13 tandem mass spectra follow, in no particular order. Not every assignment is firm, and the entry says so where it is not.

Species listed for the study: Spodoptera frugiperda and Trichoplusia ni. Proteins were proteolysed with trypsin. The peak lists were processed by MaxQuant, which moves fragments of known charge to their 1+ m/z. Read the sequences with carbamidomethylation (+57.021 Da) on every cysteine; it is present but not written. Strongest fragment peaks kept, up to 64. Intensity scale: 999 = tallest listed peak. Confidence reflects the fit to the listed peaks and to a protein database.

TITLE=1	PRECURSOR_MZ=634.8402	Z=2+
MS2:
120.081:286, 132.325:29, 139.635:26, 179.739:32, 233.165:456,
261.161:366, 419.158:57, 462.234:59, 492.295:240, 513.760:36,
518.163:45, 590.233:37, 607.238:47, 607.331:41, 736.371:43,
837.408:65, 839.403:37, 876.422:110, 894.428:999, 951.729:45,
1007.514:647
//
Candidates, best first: {"LFIGTEDGFIR at M+1": "high, 99%"}
Calculated mass: 1266.6608 Da
Intensity explained: 88%
Cleavages seen: 6 of 10
Labelled peaks: 120.081 is Imm-F | 233.165 is a2 | 261.161 is b2 | 492.295 is y4 | 607.331 is y5 | 736.371 is y6 | 837.408 is y7 | 876.422 is y8-H2O | 894.428 is y8 | 1007.514 is y9

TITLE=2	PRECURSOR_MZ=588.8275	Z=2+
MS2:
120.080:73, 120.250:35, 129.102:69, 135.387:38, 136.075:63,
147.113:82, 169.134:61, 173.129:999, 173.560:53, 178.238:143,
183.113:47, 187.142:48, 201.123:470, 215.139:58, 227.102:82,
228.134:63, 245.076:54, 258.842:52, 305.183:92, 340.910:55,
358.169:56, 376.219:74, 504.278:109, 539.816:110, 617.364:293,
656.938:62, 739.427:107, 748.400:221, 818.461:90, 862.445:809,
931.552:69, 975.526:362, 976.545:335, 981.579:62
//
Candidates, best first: {"SIINMIQASAK at M+1": "low, 50%", "SIINMLQASAK at M+1": "low, 50%"}
Labelled peaks (top candidate): 129.102 is y1-H2O | 147.113 is y1 | 173.129 is a2 | 183.113 is b2-H2O | 201.123 is b2 | 228.134 is IN internal | 305.183 is y3 | 358.169 is QASA internal | 376.219 is y4 | 504.278 is y5 | 617.364 is y6 | 748.400 is y7 | 862.445 is y8 | 975.526 is y9

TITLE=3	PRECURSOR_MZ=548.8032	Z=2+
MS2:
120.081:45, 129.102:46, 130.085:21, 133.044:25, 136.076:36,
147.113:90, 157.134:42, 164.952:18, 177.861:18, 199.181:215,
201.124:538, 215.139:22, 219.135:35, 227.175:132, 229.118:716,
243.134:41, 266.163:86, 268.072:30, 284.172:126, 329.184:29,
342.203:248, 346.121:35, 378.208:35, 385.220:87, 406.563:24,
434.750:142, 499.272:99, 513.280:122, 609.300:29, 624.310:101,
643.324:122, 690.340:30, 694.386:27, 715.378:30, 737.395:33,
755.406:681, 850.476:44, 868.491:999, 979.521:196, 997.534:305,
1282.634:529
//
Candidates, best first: {"VELLEQTHK": "high, 99%"}
Calculated mass: 1095.5924 Da
Intensity explained: 82%
Cleavages seen: 7 of 8
Peptide ends: one end was not made by the enzyme
Labelled peaks: 129.102 is y1-H2O | 130.085 is y1-NH3 | 147.113 is y1 | 199.181 is LL-CO internal | 201.124 is a2 | 215.139 is EL-CO internal | 227.175 is LL internal | 229.118 is b2 | 243.134 is EL internal | 266.163 is y2-H2O | 284.172 is y2 | 342.203 is b3 | 378.208 is y6^2+ | 385.220 is y3 | 434.750 is y7^2+ | 499.272 is y8^2+ | 513.280 is y4 | 624.310 is y5-H2O | 737.395 is y6-H2O | 755.406 is y6 | 850.476 is y7-H2O | 868.491 is y7 | 979.521 is y8-H2O | 997.534 is y8

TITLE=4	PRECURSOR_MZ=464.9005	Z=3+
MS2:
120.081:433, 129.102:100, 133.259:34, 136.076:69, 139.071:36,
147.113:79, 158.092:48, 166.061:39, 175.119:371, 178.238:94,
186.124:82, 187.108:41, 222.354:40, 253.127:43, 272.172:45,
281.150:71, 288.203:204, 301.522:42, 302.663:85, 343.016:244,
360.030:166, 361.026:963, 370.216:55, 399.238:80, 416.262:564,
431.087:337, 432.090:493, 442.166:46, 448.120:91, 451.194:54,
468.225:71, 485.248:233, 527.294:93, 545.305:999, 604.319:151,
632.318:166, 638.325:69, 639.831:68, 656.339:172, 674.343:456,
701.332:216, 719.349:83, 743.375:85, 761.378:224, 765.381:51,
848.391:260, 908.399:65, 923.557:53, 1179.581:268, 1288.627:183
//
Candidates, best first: {"NVRN(deam)FSEEQLR": "fairly high, 85%", "N(deam)VRNFSEEQLR": "very low, 10%"}
Calculated mass: 1391.6793 Da
Intensity explained: 60%
Cleavages seen: 10 of 10
Labelled peaks (top candidate): 120.081 is Imm-F | 158.092 is y1-NH3 | 175.119 is y1 | 186.124 is a2 | 288.203 is y2 | 370.216 is b3 | 399.238 is y3-NH3 | 416.262 is y3 | 468.225 is b4-NH3 | 485.248 is b4 | 527.294 is y4-H2O | 545.305 is y4 | 604.319 is a5 | 632.318 is b5 | 639.831 is y10^2+ | 656.339 is y5-H2O | 674.343 is y5 | 701.332 is b6-H2O | 719.349 is b6 | 743.375 is y6-H2O | 761.378 is y6 | 848.391 is b7 | 1179.581 is y9

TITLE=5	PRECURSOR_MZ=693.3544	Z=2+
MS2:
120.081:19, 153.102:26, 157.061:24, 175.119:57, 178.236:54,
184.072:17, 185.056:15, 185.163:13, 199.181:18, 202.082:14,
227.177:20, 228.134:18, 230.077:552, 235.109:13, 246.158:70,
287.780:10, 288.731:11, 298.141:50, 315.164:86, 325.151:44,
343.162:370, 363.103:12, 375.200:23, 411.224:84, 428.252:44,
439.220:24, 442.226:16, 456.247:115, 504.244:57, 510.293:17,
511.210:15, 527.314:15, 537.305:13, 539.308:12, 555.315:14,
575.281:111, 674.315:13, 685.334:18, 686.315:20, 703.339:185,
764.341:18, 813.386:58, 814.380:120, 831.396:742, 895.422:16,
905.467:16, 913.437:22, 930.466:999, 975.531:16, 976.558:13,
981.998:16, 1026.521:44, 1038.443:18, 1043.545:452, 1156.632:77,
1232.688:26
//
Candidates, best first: {"NN(deam)LLVQQAEEAR": "medium, 70%", "N(deam)NLLVQQAEEAR": "very low, 30%"}
Labelled peaks (top candidate): 175.119 is y1 | 199.181 is LL-CO internal | 202.082 is a2 | 227.177 is LL internal | 228.134 is VQ internal | 230.077 is b2 | 246.158 is y2 | 315.164 is a3 | 325.151 is b3-H2O | 343.162 is b3 | 375.200 is y3 | 428.252 is a4 | 439.220 is b4-NH3 | 456.247 is b4 | 504.244 is y4 | 537.305 is b5-H2O | 555.315 is b5 | 575.281 is y5 | 685.334 is y6-H2O | 686.315 is y6-NH3 | 703.339 is y6 | 813.386 is y7-H2O | 814.380 is y7-NH3 | 831.396 is y7 | 913.437 is y8-NH3 | 930.466 is y8 | 1026.521 is y9-NH3 | 1043.545 is y9 | 1156.632 is y10

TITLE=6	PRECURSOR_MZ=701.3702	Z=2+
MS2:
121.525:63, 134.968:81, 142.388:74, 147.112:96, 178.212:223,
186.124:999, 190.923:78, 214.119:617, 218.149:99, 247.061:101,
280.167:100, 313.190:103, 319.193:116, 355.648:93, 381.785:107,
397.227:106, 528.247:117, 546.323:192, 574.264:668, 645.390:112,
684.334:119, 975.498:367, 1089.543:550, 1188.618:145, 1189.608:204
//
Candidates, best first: {"NVVNN(deam)NTVVQTAK": "low, 55%", "NVVNNN(deam)TVVQTAK": "low, 40%", "NVVN(deam)NNTVVQTAK": "very low, 5%"}
Labelled peaks (top candidate): 147.112 is y1 | 186.124 is a2 | 214.119 is b2 | 218.149 is y2 | 313.190 is b3 | 319.193 is y3 | 546.323 is y5 | 645.390 is y6 | 975.498 is y9 | 1089.543 is y10 | 1188.618 is y11

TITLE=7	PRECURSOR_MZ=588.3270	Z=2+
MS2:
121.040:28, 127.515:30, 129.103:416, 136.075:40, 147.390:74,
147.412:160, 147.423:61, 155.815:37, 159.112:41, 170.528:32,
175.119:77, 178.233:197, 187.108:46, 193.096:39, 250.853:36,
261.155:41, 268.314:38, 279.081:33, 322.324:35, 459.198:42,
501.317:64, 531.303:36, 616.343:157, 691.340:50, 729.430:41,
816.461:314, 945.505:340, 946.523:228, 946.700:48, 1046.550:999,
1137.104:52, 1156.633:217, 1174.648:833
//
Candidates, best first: {"KTESIDLNVR at M+1": "high, 99%"}
Calculated mass: 1173.6354 Da
Intensity explained: 58%
Cleavages seen: 7 of 9
Labelled peaks: 175.119 is y1 | 501.317 is y4 | 616.343 is y5 | 729.430 is y6 | 816.461 is y7 | 945.505 is y8 | 1046.550 is y9 | 1174.648 is parent

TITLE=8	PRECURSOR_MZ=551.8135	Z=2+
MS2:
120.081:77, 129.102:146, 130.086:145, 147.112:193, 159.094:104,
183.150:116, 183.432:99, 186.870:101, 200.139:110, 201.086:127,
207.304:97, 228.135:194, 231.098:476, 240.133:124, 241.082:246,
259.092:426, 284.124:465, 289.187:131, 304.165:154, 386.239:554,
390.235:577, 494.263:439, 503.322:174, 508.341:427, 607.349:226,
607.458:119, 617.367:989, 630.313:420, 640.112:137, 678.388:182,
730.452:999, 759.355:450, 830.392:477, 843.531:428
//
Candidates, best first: {"EEILNITAAK at M+1": "high, 99%"}
Calculated mass: 1100.6077 Da
Intensity explained: 52%
Cleavages seen: 7 of 9
Labelled peaks: 129.102 is y1-H2O | 130.086 is y1-NH3 | 147.112 is y1 | 200.139 is y2-H2O | 228.135 is LN internal | 231.098 is a2 | 241.082 is b2-H2O | 259.092 is b2 | 289.187 is y3 | 390.235 is y4 | 503.322 is y5 | 617.367 is y6 | 730.452 is y7 | 843.531 is y8

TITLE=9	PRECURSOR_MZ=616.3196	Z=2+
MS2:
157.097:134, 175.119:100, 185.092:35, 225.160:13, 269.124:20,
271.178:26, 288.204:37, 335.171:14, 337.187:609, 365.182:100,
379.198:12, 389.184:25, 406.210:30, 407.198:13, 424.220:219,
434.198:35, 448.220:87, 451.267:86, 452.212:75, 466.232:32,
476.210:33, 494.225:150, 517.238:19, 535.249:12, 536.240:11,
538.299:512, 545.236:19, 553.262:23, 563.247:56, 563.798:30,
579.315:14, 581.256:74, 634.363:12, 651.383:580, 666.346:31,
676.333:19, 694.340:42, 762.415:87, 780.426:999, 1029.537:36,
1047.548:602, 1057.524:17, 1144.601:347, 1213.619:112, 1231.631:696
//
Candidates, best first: {"SPD(-h2o)GLEISYIR": "fairly high, 85%"}
Calculated mass: 1230.6245 Da
Intensity explained: 82%
Cleavages seen: 8 of 10
Labelled peaks: 157.097 is a2 | 175.119 is y1 | 185.092 is b2 | 271.178 is y2-NH3 | 288.204 is y2 | 365.182 is PD(-h2o)GL internal | 424.220 is a5 | 451.267 is y3 | 452.212 is b5 | 494.225 is PD(-h2o)GLE internal | 538.299 is y4 | 553.262 is a6 | 563.247 is b6-H2O | 563.798 is y10-H2O^2+ | 581.256 is b6 | 651.383 is y5 | 666.346 is a7 | 676.333 is b7-H2O | 694.340 is b7 | 762.415 is y6-H2O | 780.426 is y6 | 1029.537 is y9-H2O | 1047.548 is y9 | 1057.524 is b10 | 1144.601 is y10 | 1231.631 is parent

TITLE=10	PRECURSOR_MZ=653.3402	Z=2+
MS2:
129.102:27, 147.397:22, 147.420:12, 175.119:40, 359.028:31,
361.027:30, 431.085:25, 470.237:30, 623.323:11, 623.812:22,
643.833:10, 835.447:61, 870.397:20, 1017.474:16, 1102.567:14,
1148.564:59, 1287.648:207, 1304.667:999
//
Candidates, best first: {"RPTDASAGNFLR at M+1": "fairly high, 90%"}
Calculated mass: 1303.6633 Da
Intensity explained: 76%
Cleavages seen: 5 of 11
Labelled peaks: 175.119 is y1 | 470.237 is b4 | 643.833 is parent-H2O^2+ | 835.447 is y8 | 870.397 is b9 | 1017.474 is b10 | 1148.564 is y11 | 1304.667 is parent

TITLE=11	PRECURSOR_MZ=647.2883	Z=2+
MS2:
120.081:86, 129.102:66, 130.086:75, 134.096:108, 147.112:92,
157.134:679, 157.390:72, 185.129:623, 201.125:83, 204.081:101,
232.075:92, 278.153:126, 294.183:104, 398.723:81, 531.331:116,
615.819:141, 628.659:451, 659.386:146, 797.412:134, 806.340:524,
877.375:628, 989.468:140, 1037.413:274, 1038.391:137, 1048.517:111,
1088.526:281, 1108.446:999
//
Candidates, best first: {"ALACASYDYMK at M+1": "high, 99%"}
Calculated mass: 1291.5577 Da
Intensity explained: 66%
Cleavages seen: 6 of 10
Labelled peaks: 129.102 is y1-H2O | 130.086 is y1-NH3 | 147.112 is y1 | 157.134 is a2 | 185.129 is b2 | 204.081 is AC-CO internal | 232.075 is AC internal | 278.153 is y2 | 806.340 is y6 | 877.375 is y7 | 1037.413 is y8 | 1108.446 is y9

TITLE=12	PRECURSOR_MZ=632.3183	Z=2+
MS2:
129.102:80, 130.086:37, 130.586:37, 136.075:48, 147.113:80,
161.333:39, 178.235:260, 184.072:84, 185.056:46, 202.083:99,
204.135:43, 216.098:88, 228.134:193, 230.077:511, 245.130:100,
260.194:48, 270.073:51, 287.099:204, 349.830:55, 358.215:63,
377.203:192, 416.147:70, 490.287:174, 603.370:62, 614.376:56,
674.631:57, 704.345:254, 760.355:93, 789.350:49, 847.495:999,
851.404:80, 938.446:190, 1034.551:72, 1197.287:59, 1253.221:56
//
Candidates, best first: {"NDGEPFILTEK at M+1": "high, 99%"}
Calculated mass: 1261.6190 Da
Intensity explained: 57%
Cleavages seen: 7 of 10
Labelled peaks: 129.102 is y1-H2O | 130.086 is y1-NH3 | 147.113 is y1 | 202.083 is a2 | 230.077 is b2 | 245.130 is PF internal | 270.073 is b3-NH3 | 287.099 is b3 | 358.215 is PFI internal | 377.203 is y3 | 490.287 is y4 | 603.370 is y5 | 847.495 is y7

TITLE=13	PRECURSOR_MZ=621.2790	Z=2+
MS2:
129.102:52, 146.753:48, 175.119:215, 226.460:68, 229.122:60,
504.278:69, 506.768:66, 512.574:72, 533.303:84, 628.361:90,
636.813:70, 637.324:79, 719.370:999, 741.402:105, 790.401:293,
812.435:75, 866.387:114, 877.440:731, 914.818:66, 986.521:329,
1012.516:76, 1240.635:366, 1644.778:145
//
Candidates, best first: {"DTM(ox)SAGSATLDR at M+1": "fairly high, 90%"}
Calculated mass: 1239.5401 Da
Intensity explained: 54%
Cleavages seen: 5 of 11
Labelled peaks: 175.119 is y1 | 504.278 is y4 | 719.370 is y7 | 790.401 is y8 | 877.440 is y9